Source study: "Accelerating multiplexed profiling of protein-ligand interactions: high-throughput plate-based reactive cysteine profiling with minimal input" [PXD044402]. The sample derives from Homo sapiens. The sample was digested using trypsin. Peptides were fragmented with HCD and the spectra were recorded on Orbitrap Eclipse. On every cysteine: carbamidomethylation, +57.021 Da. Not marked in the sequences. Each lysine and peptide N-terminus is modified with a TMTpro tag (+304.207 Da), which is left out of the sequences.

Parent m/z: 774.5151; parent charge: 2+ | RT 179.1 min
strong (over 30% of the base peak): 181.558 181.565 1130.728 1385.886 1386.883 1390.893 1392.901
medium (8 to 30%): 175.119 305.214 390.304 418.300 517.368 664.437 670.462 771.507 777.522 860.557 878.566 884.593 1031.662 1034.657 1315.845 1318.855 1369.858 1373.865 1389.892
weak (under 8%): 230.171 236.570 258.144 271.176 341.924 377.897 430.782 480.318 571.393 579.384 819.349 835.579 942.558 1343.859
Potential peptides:
- IVFLTVGLLLR - 99%
PTMs: only the fixed ones | Molecular formula: C69[13C]7H131N15[15N]2O16 | Theoretical neutral mass: 1547.0135 Da | Matched intensity: 36% | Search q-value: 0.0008 | From protein: Probable ATP-dependent RNA helicase DHX34 (DHX34, Q14147) | Protein's organism: Homo sapiens | Measured neutral mass: 1547.016 Da | Stretches of unproven order: none
Ions assigned:
  175.119 y_1+
  571.393 y_5+
  670.462 y_6+
  771.507 y_7+
  884.593 y_8+
  1031.662 y_9+
  1130.728 y_10+
  418.300 b_1+
  517.368 b_2+
  664.437 b_3+
  777.522 b_4+
  878.566 b_5+
  1034.657 b_7+
  271.176 y_2-NH3+
  860.557 b_5-H2O+
  390.304 a_1+
  258.144 internal TVG
  305.214 intact tag